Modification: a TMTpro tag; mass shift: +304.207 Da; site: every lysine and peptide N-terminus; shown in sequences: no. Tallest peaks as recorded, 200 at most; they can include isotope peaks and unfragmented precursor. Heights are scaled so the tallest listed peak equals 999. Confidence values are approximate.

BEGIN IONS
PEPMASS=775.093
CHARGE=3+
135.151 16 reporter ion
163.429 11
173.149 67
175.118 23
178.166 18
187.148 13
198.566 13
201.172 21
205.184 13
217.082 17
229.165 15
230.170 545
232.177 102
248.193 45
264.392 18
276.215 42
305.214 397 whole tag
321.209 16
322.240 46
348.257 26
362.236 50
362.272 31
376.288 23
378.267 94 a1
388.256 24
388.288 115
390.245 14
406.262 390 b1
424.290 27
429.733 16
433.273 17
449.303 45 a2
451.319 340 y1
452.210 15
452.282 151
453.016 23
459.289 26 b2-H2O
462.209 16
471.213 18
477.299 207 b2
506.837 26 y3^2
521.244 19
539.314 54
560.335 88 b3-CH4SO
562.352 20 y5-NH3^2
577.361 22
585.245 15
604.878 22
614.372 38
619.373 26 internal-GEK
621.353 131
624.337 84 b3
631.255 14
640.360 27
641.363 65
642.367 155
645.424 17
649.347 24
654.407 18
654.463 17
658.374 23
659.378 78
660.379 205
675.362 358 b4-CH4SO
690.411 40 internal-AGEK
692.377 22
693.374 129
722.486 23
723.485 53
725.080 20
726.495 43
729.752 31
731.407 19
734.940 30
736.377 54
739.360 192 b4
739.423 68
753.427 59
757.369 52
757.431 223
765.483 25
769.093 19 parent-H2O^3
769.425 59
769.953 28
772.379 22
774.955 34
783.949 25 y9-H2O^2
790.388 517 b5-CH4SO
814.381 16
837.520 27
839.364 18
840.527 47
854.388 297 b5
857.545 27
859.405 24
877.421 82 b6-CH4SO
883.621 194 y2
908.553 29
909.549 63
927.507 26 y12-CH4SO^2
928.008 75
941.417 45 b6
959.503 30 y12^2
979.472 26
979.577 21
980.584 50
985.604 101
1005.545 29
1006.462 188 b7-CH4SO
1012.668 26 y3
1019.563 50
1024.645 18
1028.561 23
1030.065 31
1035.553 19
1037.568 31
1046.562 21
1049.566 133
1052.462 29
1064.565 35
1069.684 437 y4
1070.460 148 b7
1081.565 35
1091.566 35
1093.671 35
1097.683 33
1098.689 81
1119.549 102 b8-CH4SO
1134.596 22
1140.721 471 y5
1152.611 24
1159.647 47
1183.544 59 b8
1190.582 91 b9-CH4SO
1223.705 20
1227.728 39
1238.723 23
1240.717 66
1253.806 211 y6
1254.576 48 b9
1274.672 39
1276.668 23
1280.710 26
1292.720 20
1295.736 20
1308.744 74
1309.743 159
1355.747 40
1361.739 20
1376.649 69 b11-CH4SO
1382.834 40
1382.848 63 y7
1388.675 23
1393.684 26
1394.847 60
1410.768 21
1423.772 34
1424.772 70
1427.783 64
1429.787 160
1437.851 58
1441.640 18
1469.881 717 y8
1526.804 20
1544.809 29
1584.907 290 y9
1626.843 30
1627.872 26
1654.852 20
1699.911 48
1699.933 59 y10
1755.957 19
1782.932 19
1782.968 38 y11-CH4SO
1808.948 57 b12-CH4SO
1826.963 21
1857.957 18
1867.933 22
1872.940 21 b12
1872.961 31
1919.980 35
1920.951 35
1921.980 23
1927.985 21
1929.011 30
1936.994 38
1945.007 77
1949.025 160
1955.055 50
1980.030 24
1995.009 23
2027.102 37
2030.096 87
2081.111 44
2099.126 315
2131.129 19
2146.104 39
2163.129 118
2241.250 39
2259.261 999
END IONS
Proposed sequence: TAM(+15.99)DN(+0.98)SEIAGEKK
Assignment confidence: 99%
Mods: oxidation on M3 and deamidation on N5
Calculated mass: 2322.2559 Da
Share of listed intensity explained: 44%
Bonds covered: 12 of 12
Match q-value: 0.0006

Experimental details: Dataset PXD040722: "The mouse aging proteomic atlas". Biological source: Mus musculus. Conditions of this sample: strain: C57BL/6J; genotype: wild type; mixed in run: ages 6, 15, 24 and 30 months. The enzyme used for digestion was trypsin. What were the spectra measured on? Orbitrap Fusion Lumos.